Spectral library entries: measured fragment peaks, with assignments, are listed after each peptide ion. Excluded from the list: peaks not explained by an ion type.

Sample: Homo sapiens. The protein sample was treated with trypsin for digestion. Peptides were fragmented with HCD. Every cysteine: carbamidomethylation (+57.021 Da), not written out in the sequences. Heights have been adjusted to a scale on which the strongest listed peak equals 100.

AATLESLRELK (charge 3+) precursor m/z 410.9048
115.087 52 a2
129.102 16 y1-H2O
130.086 15 y1-NH3
143.081 30 b2
147.112 20 y1
173.092 6 int. AT
187.144 100 int. TL-CO
197.128 10 int. TL-H2O
215.139 31 int. TL
243.134 5 int. LE
260.196 27 y2
373.231 10 y6++
404.902 7 parent-H2O+++
428.747 16 y7-H2O++
437.752 26 y7++
486.266 5 int. ESLR
494.294 39 y8++
544.818 52 y9++
571.333 19 y10-H2O++
580.336 15 y10++
658.422 9 y5
745.455 47 y6
856.486 14 y7-H2O
874.497 76 y7
987.580 9 y8
How sure: almost certain, 99%